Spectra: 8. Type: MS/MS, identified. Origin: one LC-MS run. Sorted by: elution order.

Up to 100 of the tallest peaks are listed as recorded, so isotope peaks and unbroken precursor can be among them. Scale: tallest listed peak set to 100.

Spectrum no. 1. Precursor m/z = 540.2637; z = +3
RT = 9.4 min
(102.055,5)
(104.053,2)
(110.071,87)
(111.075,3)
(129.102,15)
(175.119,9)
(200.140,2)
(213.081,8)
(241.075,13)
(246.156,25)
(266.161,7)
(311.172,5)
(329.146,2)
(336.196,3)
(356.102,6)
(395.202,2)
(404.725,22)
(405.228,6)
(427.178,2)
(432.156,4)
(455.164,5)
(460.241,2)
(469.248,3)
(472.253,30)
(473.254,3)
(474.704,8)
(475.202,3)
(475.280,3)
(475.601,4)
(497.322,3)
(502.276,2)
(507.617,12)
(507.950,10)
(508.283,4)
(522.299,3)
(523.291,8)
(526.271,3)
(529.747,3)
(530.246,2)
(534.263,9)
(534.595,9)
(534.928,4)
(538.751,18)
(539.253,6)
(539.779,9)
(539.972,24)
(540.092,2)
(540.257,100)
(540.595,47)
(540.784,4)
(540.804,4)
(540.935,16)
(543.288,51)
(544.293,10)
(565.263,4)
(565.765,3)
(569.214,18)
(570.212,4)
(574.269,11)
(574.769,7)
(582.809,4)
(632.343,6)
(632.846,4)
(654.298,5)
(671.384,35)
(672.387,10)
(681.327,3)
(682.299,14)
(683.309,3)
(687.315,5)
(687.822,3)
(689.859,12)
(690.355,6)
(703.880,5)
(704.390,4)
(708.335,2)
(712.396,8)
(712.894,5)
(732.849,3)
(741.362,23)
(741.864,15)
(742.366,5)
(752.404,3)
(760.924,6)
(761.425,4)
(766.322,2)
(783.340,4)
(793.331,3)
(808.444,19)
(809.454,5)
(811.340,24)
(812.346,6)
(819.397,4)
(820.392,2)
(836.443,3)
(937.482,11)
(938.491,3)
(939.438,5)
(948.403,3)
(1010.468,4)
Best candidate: HCDVNIEHKAPEAR (confident)
Calculated mass: 1617.7682 Da | Backbone bonds with an ion: 12 of 13 | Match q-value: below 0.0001
Peak identities: Imm-H 110.071 | y5 543.288 | y6 671.384 | y4 472.253 | y2 246.156 | b7 811.340 | y13²⁺ 741.362 | y7²⁺ 404.725 | y7 808.444 | b5 569.214 | y13²⁺ iso1 741.864 | b6 682.299 | b2 241.075 | y12²⁺ 689.859 | b10²⁺ 574.269 | y8 937.482 | y5 iso1 544.293 | y6 iso1 672.387 | precursor-H2O³⁺ 534.263 | precursor-H2O³⁺ iso1 534.595 | y1 175.119 | b8²⁺ 474.704 | a2 213.081 | b10²⁺ iso1 574.769 | internal-HK 266.161 | b7 iso1 812.346 | y7²⁺ iso1 405.228 | y11²⁺ 632.343 | y12²⁺ iso1 690.355 | b3 356.102 | Imm-E 102.055 | b12²⁺ 687.315 | y7 iso1 809.454 | y13²⁺ iso2 742.366 | y10²⁺ 582.809 | a7 783.340 | b10-H2O²⁺ 565.263 | internal-CDVN 432.156 | b5 iso1 570.212 | precursor-H2O³⁺ iso2 534.928 | y11²⁺ iso1 632.846 | b8 948.403 | b8²⁺ iso1 475.202 | b12²⁺ iso1 687.822 | b9-H2O²⁺ 529.747 | y4 iso1 473.254 | y8²⁺ 469.248 | y6²⁺ 336.196 | y8 iso1 938.491 | Imm-H iso1 111.075 | y13-NH3²⁺ 732.849 | b10-H2O²⁺ iso1 565.765 | b7-H2O 793.331 | internal-KA 200.140 | b9-H2O²⁺ iso1 530.246 | internal-EHK 395.202 | y8-H2O²⁺ 460.241 | internal-DVN 329.146

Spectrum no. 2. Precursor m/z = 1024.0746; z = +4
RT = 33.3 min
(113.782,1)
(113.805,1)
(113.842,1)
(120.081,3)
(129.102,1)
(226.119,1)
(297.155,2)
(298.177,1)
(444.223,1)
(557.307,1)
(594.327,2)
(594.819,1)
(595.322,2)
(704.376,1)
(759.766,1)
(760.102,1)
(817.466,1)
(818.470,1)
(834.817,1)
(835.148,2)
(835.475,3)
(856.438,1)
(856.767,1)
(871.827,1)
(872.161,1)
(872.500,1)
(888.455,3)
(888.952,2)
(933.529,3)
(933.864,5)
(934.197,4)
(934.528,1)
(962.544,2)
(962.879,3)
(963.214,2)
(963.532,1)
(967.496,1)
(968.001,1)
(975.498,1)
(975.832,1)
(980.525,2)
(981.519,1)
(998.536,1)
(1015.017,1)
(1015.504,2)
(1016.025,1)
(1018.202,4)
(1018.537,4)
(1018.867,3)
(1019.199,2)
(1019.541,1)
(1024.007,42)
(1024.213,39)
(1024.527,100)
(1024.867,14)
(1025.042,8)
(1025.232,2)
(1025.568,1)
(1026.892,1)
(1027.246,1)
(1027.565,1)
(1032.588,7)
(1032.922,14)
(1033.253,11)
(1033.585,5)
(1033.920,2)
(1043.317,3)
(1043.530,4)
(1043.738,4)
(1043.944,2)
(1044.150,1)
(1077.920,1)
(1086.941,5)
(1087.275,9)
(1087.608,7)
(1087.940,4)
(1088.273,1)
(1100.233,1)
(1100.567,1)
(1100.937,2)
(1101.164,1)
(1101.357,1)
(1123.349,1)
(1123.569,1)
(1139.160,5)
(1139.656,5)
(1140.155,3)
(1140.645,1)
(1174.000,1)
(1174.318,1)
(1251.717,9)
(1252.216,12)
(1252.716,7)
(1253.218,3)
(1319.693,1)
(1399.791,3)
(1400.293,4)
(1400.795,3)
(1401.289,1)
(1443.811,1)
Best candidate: GFGTVLFLYPLSPAQPQPAAAHAQALRPAKKPQQPQLR (fairly confident)
Calculated mass: 4092.2538 Da | Backbone bonds with an ion: 6 of 37 | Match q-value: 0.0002
Peak identities: y29³⁺ iso1 1032.922 | y23²⁺ iso1 1252.216 | y29³⁺ iso2 1033.253 | y23²⁺ 1251.717 | y30³⁺ iso1 1087.275 | y30³⁺ iso2 1087.608 | y23²⁺ iso2 1252.716 | y29³⁺ 1032.588 | y26³⁺ iso1 933.864 | y30³⁺ 1086.941 | y29³⁺ iso3 1033.585 | y21²⁺ iso1 1139.656 | y21²⁺ 1139.160 | y26²⁺ iso1 1400.293 | y30³⁺ iso3 1087.940 | y26³⁺ iso2 934.197 | y26³⁺ 933.529 | y23²⁺ iso3 1253.218 | y27³⁺ iso1 962.879 | y21²⁺ iso2 1140.155 | y26²⁺ 1399.791 | y26²⁺ iso2 1400.795 | Imm-F 120.081 | y23³⁺ iso1 835.148 | y27³⁺ iso2 963.214 | y27³⁺ 962.544 | internal-PAQ 297.155 | internal-PLSPAQ 594.327 | b9-H2O 980.525 | b6-H2O 557.307 | y23³⁺ 834.817 | b8-H2O 817.466 | y26³⁺ iso3 934.528 | internal-PLS 298.177 | b9 998.536 | y26²⁺ iso3 1401.289 | y21³⁺ 759.766 | y21³⁺ iso1 760.102 | b5-H2O 444.223 | b7-H2O 704.376 | b8-H2O iso1 818.470

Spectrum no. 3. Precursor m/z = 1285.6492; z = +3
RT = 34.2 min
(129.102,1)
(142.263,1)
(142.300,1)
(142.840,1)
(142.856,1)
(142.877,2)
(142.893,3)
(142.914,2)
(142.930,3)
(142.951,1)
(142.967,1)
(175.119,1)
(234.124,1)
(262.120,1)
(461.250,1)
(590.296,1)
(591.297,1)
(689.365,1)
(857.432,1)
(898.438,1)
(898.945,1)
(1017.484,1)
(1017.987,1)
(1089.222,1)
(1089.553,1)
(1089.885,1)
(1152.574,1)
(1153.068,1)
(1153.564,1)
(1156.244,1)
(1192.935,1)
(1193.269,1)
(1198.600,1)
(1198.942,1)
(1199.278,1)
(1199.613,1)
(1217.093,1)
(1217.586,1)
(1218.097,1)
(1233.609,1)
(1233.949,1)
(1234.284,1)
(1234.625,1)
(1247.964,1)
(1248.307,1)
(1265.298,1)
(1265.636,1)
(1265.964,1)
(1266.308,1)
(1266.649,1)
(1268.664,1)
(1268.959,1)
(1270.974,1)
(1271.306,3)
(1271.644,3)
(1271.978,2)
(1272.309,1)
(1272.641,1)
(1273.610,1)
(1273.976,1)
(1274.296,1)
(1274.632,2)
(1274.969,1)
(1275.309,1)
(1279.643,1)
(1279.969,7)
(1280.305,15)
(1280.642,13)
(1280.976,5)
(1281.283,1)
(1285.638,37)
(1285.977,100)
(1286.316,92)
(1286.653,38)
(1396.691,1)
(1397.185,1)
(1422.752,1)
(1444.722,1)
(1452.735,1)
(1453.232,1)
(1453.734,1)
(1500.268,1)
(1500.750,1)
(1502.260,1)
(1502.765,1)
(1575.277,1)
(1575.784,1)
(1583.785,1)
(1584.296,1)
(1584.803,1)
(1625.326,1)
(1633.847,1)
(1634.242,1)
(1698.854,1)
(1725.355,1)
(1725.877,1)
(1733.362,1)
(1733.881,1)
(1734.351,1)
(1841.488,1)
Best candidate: NFKAEVYVLTKEEGGRHTPFFNNYRPQFYFR (confident)
Calculated mass: 3853.9117 Da | Backbone bonds with an ion: 13 of 30 | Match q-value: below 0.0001
Peak identities: precursor³⁺ iso1 1285.977 | precursor³⁺ iso2 1286.316 | precursor³⁺ iso3 1286.653 | precursor³⁺ 1285.638 | precursor-NH3³⁺ iso1 1280.305 | precursor-NH3³⁺ iso2 1280.642 | precursor-NH3³⁺ 1279.969 | precursor-NH3³⁺ iso3 1280.976 | y29³⁺ iso1 1198.942 | precursor-H2O³⁺ 1279.643 | b20²⁺ iso1 1153.068 | y29³⁺ iso2 1199.278 | y1 175.119 | b20²⁺ 1152.574 | a2 234.124 | y25²⁺ iso1 1584.296 | b5 590.296 | y19²⁺ iso1 1217.586 | b6 689.365 | b4 461.250 | y15²⁺ iso1 1017.987 | y15²⁺ 1017.484 | b20²⁺ iso2 1153.564 | y29³⁺ 1198.600 | y25²⁺ iso2 1584.803 | y19²⁺ 1217.093 | y24²⁺ iso1 1502.765 | y23²⁺ iso1 1453.232 | y25-NH3²⁺ iso1 1575.784 | b2 262.120 | y6 857.432 | y29³⁺ iso3 1199.613 | y19²⁺ iso2 1218.097 | y13²⁺ iso1 898.945 | y23²⁺ 1452.735 | b12 1422.752 | y13²⁺ 898.438 | y24²⁺ 1502.260 | y23²⁺ iso2 1453.734 | y25²⁺ 1583.785 | y25-NH3²⁺ 1575.277 | y9-NH3 1273.610 | y28²⁺ 1733.362 | b5 iso1 591.297

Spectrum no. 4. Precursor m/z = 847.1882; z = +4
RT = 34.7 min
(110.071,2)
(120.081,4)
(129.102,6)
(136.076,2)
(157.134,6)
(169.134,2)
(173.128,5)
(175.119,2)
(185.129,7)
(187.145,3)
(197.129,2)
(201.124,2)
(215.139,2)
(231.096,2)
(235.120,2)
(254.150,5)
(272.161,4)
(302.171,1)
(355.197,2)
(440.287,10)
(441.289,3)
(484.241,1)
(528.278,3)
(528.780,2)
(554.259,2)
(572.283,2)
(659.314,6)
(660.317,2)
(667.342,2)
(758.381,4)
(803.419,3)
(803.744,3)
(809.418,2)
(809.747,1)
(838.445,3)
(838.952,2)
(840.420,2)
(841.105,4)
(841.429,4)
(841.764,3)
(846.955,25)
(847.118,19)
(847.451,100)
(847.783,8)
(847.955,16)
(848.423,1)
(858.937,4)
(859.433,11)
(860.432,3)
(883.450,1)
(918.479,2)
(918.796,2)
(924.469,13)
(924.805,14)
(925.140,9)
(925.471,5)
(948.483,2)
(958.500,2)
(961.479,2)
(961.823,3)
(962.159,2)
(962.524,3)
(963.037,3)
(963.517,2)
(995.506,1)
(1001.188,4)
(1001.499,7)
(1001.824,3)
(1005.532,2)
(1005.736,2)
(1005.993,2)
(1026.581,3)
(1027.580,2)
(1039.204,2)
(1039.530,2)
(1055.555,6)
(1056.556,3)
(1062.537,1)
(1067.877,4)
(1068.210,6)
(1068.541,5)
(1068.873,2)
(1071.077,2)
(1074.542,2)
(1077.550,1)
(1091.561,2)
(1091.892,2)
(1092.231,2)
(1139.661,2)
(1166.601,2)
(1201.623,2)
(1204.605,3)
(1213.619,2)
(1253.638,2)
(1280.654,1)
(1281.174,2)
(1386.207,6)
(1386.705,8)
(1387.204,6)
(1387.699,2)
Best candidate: IASITEPNGTFDTDKRTLLAGEPVTVSFSYR (confident)
Calculated mass: 3384.7201 Da | Backbone bonds with an ion: 16 of 30 | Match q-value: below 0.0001
Peak identities: b17²⁺ 924.469 | y7 859.433 | y25²⁺ iso1 1386.705 | b2 185.129 | y29³⁺ iso1 1068.210 | y5 659.314 | a2 157.134 | y25²⁺ 1386.207 | y9 1055.555 | y25²⁺ iso2 1387.204 | y29³⁺ iso2 1068.541 | b3-H2O 254.150 | internal-SI-CO 173.128 | y7-H2O 841.429 | b3 272.161 | y29³⁺ 1067.877 | Imm-F 120.081 | y6 758.381 | y17²⁺ 962.524 | y9 iso1 1056.556 | y7 iso1 860.432 | internal-IT-CO 187.145 | y9²⁺ 528.278 | y29³⁺ iso3 1068.873 | internal-PV-CO 169.134 | y30³⁺ iso2 1092.231 | y30³⁺ iso1 1091.892 | internal-SI 201.124 | Imm-Y 136.076 | y4 572.283 | y1 175.119 | internal-TE 231.096 | y8 958.500 | internal-PV 197.129 | y9²⁺ iso1 528.780 | y30³⁺ 1091.561 | internal-IT 215.139 | y10-H2O 1166.601 | y21²⁺ 1201.623 | y25²⁺ iso3 1387.699 | y5 iso1 660.317 | internal-SIT 302.171 | y23²⁺ 1280.654 | b9 883.450

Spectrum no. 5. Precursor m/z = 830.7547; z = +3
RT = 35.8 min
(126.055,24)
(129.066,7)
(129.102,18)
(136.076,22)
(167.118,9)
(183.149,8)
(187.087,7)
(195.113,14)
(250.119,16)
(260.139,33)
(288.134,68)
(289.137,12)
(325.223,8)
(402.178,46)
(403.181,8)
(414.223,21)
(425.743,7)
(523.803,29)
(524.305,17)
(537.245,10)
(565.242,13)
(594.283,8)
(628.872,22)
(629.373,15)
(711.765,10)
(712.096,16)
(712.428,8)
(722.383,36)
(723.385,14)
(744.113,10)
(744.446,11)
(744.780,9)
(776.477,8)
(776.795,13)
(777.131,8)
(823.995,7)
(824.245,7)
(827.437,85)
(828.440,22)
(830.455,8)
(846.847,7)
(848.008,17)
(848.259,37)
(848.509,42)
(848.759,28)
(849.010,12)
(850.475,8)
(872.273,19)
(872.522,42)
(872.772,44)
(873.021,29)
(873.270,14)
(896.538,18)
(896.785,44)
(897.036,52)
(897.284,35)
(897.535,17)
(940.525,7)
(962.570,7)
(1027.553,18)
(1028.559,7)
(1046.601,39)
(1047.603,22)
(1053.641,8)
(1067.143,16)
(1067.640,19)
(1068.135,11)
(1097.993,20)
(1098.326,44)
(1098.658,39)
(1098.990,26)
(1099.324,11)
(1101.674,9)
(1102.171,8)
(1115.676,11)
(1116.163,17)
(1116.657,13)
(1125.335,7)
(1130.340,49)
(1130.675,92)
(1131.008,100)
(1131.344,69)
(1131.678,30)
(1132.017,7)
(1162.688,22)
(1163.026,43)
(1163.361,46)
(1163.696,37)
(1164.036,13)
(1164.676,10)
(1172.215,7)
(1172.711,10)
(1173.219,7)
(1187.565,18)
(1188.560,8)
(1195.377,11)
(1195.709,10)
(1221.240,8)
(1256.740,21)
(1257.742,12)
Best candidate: GVGVNRPGCFAEYLSIPQDNVVR (fairly confident)
Calculated mass: 2489.2485 Da | Backbone bonds with an ion: 4 of 22 | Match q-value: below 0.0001
Peak identities: y7 827.437 | y7 iso1 828.440 | Imm-Y 136.076 | y7²⁺ 414.223 | y9 1027.553 | a2 129.102 | b12 1187.565 | b12²⁺ 594.283 | b12 iso1 1188.560 | y8 940.525 | y9 iso1 1028.559
Probable second peptide in the scan: TWNYPPPPVIIRPQPPPPRPVPPSPIPLPVKPSLYRS, charge 5, m/z 830.27; its peaks: b2 288.134 | b3 402.178 | b4 565.242 | y6 722.383 | y7 850.475 | y9 1046.601 | y11 1256.740

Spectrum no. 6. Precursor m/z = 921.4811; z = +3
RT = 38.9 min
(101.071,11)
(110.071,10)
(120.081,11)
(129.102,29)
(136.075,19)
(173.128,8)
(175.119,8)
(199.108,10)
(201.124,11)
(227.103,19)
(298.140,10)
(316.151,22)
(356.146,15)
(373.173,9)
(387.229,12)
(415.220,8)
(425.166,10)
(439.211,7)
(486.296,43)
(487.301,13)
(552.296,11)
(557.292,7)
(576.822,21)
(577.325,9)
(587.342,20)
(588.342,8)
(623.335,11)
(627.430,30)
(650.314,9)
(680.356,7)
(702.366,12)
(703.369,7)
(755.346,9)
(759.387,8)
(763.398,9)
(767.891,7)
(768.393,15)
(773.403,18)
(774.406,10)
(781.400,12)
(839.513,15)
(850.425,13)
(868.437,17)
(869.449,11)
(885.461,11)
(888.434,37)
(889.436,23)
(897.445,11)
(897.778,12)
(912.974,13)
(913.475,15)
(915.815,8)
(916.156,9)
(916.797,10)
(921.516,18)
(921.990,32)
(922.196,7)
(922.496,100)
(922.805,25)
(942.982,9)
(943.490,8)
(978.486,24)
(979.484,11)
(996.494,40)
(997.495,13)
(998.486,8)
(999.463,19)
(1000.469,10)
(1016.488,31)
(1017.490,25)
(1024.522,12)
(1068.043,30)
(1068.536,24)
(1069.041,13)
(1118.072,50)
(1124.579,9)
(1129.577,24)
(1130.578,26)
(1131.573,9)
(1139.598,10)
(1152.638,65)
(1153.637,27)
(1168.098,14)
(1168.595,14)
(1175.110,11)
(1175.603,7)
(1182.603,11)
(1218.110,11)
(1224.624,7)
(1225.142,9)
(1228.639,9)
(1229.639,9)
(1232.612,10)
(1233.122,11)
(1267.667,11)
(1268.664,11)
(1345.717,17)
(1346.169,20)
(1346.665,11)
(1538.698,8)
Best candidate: LSDVAANTLKTAGYEVIQDADTPLEK (confident)
Calculated mass: 2761.4022 Da | Backbone bonds with an ion: 13 of 25 | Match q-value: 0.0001
Peak identities: y4 486.296 | y8 888.434 | y9 1016.488 | y1-H2O 129.102 | y21-NH3²⁺ 1130.578 | y9 iso1 1017.490 | y10 1129.577 | y8 iso1 889.436 | b3 316.151 | y5 587.342 | y9-NH3 999.463 | Imm-Y 136.075 | y7 773.403 | b9-NH3 868.437 | y4 iso1 487.301 | y6 702.366 | b9 885.461 | Imm-Q 101.071 | b2 201.124 | y9-NH3 iso1 1000.469 | y7 iso1 774.406 | b3-H2O 298.140 | y11 1228.639 | y11 iso1 1229.639 | internal-SDVA 373.173 | b8-NH3 755.346 | y5 iso1 588.342 | y9-H2O 998.486 | b15-NH3²⁺ 759.387 | a2 173.128 | b4 415.220 | y6 iso1 703.369 | b15²⁺ 767.891 | b6 557.292
Probable second peptide in the scan: LGMHLAGTSQPEESISYFDEILDPSEPDPVRKK, charge 4, m/z 922.21; its peaks: b4 439.211 | b5 552.296 | b6 623.335 | y5 627.430 | b7 680.356 | b8 781.400 | y7 839.513 | b10 996.494 | y10 1152.638 | y11 1267.667

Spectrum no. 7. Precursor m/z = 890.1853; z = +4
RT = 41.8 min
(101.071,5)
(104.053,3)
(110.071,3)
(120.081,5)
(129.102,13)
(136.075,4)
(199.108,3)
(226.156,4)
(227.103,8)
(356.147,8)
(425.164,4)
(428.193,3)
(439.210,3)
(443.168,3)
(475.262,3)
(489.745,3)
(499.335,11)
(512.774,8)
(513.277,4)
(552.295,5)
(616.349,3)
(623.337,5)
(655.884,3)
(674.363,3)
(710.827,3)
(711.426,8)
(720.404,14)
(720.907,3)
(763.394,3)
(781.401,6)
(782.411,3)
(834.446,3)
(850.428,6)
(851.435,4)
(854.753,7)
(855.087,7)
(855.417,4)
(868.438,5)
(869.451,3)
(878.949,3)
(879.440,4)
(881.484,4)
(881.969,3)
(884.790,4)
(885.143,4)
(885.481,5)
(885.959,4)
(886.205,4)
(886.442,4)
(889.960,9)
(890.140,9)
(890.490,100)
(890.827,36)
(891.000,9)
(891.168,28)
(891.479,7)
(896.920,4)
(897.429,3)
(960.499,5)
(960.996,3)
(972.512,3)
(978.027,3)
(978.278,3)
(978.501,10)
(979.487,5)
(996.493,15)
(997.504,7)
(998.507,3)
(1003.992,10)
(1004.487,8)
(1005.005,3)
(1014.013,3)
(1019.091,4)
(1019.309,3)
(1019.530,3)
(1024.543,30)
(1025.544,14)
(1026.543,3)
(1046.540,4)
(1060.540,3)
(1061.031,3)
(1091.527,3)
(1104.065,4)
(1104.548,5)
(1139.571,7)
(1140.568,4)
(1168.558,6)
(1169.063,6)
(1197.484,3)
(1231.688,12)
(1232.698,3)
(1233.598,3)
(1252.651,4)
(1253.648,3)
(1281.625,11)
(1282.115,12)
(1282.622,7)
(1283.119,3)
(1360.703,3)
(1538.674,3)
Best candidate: LGMHLAGTSQPEESISYFDEILDPSEPDPVRK (confident)
Calculated mass: 3556.7032 Da | Backbone bonds with an ion: 16 of 31 | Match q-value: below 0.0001
Peak identities: y9 1024.543 | b10 996.493 | y9 iso1 1025.544 | y1-H2O 129.102 | y22²⁺ 1281.625 | y4 499.335 | y17²⁺ 1003.992 | b10-H2O 978.501 | y17²⁺ iso1 1004.487 | y9²⁺ 512.774 | y6 711.426 | internal-PEE 356.147 | internal-PE 227.103 | y10 1139.571 | b10 iso1 997.504 | y22³⁺ 854.753 | y22³⁺ iso1 855.087 | b8 781.401 | b9-H2O 850.428 | y20²⁺ 1168.558 | y20²⁺ iso1 1169.063 | b6 623.337 | Imm-F 120.081 | Imm-Q 101.071 | b10-NH3 979.487 | b5 552.295 | b9 868.438 | y22³⁺ iso2 855.417 | y9²⁺ iso1 513.277 | b9-H2O iso1 851.435 | y10 iso1 1140.568 | Imm-Y 136.075 | y11 1252.651 | y19²⁺ 1104.065 | internal-PE-CO 199.108 | y11 iso1 1253.648 | y9 iso2 1026.543 | b10-H2O²⁺ 489.745 | Imm-M 104.053 | y15²⁺ 878.949 | y12-H2O²⁺ 674.363 | b14-H2O²⁺ 710.827 | Imm-H 110.071 | b4 439.210 | y18²⁺ 1060.540 | b8-H2O 763.394 | b10 iso2 998.507 | b8 iso1 782.411

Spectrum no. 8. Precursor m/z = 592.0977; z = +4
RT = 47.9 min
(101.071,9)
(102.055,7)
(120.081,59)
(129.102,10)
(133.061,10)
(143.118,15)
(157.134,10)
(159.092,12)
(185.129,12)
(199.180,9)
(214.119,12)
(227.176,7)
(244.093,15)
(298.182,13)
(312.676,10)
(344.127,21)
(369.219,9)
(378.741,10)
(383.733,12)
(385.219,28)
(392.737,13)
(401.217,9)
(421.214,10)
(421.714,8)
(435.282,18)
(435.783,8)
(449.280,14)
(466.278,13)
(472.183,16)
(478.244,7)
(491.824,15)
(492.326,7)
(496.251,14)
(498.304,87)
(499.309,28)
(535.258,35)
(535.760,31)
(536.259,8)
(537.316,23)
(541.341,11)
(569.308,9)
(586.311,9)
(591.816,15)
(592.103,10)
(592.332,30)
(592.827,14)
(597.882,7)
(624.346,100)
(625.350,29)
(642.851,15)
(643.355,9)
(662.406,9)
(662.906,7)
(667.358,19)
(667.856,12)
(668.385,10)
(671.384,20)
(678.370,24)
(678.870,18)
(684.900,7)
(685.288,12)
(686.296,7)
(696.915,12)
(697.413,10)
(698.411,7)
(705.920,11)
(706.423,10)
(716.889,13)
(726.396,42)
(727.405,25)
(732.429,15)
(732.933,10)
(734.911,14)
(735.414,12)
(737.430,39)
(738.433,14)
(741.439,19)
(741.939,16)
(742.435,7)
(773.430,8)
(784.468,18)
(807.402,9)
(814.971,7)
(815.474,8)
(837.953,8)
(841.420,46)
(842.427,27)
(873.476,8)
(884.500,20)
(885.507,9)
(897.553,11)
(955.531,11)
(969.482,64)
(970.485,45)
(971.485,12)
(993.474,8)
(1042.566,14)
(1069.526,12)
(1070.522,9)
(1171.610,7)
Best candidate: GLSREKILLALESAFLSAYRK (confident)
Calculated mass: 2364.3529 Da | Backbone bonds with an ion: 14 of 20 | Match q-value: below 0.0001
Peak identities: y5 624.346 | Imm-F 120.081 | y13-NH3²⁺ 726.396 | y6 737.430 | y5 iso1 625.350 | y12²⁺ 678.370 | y4 537.316 | b6 671.384 | y7 884.500 | b14²⁺ 741.439 | y12²⁺ iso1 678.870 | b7 784.468 | b14²⁺ iso1 741.939 | y19³⁺ 732.429 | a2 143.118 | y11²⁺ 642.851 | y13²⁺ 734.911 | b8²⁺ 449.280 | y9 1042.566 | y6 iso1 738.433 | b7²⁺ 392.737 | y3 466.278 | b13-H2O²⁺ 696.915 | internal-LA 185.129 | y13²⁺ iso1 735.414 | b7-H2O²⁺ 383.733 | b13²⁺ 705.920 | b8 897.553 | b10²⁺ 541.341 | y8 955.531 | y1-H2O 129.102 | b13-H2O²⁺ iso1 697.413 | internal-LA-CO 157.134 | b13²⁺ iso1 706.423 | y5²⁺ 312.676 | internal-IL-CO 199.180 | b12²⁺ 662.406 | y6²⁺ 369.219 | y10²⁺ 586.311 | y11²⁺ iso1 643.355 | y7 iso1 885.507 | b15²⁺ iso1 815.474 | internal-SAYR 478.244 | y10 1171.610 | b11²⁺ 597.882 | b14²⁺ iso2 742.435 | b15²⁺ 814.971 | Imm-E 102.055 | internal-IL 227.176 | b12²⁺ iso1 662.906

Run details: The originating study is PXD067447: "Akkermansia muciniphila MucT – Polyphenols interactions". The sample comes from Akkermansia muciniphila ATCC BAA-835. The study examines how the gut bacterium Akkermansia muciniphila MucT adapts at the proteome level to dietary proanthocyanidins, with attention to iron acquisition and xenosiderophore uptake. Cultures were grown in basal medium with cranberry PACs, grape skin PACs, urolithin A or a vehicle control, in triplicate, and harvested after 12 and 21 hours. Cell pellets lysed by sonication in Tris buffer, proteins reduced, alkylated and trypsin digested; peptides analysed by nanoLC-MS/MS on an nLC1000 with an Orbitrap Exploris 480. The sample: strain: MucT (ATCC BAA-835); material: cells; medium: basal medium; treatment: vehicle control; time: 12 h. Protease used: trypsin. These are HCD spectra acquired on Orbitrap Exploris 480.